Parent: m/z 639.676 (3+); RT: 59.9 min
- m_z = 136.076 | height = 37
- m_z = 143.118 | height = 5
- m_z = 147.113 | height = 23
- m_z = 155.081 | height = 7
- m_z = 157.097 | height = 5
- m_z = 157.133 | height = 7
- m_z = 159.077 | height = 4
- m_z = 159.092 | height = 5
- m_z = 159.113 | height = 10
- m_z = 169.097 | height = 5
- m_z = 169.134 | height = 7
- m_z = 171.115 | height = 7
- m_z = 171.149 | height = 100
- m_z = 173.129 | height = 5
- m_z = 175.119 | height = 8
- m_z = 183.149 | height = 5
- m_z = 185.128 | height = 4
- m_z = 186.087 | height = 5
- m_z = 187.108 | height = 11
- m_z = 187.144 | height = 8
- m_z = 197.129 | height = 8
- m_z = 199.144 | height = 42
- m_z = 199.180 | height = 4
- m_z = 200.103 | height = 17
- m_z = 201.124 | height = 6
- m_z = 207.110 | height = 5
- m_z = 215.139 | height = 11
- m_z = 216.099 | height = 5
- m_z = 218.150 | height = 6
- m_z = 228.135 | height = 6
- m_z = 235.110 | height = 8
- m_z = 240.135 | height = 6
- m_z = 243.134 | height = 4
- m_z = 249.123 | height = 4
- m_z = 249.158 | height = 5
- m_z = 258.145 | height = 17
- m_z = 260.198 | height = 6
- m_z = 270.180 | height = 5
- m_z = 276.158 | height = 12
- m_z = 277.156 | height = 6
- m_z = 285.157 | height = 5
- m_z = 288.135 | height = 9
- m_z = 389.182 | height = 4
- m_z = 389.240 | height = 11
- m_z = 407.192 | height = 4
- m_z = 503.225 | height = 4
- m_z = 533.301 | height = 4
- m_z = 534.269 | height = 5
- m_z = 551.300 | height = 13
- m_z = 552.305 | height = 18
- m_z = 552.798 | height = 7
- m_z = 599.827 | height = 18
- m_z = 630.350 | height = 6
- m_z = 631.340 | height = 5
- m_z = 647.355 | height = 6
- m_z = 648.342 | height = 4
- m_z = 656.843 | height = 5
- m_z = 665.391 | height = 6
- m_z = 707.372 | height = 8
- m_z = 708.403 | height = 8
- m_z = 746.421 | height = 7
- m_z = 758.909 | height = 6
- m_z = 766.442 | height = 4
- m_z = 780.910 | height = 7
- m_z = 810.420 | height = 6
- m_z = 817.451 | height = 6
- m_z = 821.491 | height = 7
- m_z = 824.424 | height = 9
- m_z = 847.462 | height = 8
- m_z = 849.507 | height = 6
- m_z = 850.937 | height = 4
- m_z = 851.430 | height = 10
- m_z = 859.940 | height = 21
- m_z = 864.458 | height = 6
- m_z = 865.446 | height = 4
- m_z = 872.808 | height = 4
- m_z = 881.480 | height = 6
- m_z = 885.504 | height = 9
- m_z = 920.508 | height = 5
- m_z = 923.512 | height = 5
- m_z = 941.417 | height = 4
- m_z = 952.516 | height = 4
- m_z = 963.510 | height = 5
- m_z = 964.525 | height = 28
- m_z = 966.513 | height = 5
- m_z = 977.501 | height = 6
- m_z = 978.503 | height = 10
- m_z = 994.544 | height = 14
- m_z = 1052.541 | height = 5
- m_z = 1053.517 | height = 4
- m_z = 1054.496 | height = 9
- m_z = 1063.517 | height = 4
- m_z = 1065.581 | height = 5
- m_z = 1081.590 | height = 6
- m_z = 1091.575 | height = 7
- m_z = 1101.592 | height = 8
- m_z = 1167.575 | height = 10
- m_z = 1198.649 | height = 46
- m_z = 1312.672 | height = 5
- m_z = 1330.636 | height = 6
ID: VVASFTNPHDALIYLEK
P(correct): 0.99
Elemental formula: C89H137N21O26
Measured neutral mass: 1916.006 Da
Matched peaks: 136.076 -> imm(Y), 143.118 -> internal VA-CO, 147.113 -> y(1), 157.133 -> internal AL-CO, 159.077 -> internal AS, 171.115 -> internal VA, 171.149 -> a(2), 185.128 -> internal AL, 199.144 -> b(2), 215.139 -> internal LE-CO, 216.099 -> internal TN, 243.134 -> internal LE, 249.123 -> internal FT, 249.158 -> internal IY-CO, 258.145 -> y(2)-H2O, 270.180 -> b(3), 276.158 -> y(2), 277.156 -> internal IY, 389.240 -> y(3), 407.192 -> internal ASFT, 534.269 -> internal PHDAL, 551.300 -> y(9)(2+), 552.305 -> y(4), 599.827 -> y(10)(2+), 647.355 -> internal PHDALI, 648.342 -> y(11)-NH3(2+), 656.843 -> y(11)(2+), 665.391 -> y(5), 707.372 -> y(12)(2+), 780.910 -> y(13)(2+), 824.424 -> y(14)(2+), 849.507 -> y(7), 850.937 -> y(15)-H2O(2+), 851.430 -> y(15)-NH3(2+), 859.940 -> y(15)(2+), 964.525 -> y(8), 1101.592 -> y(9), 1198.649 -> y(10)

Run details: Sample species: Maribacter sp. MAR_2009_72. Sample details: strain: MAR_2009_72 (DSM 29384); material: cells; medium: HaHa_100V with 0.3 g/L casamino acids; treatment: galactose; dose: 2 g/L; time: harvest at OD600 0.25. The proteins had been digested by trypsin. Fragmentation was carried out by HCD, with Q Exactive HF as the instrument.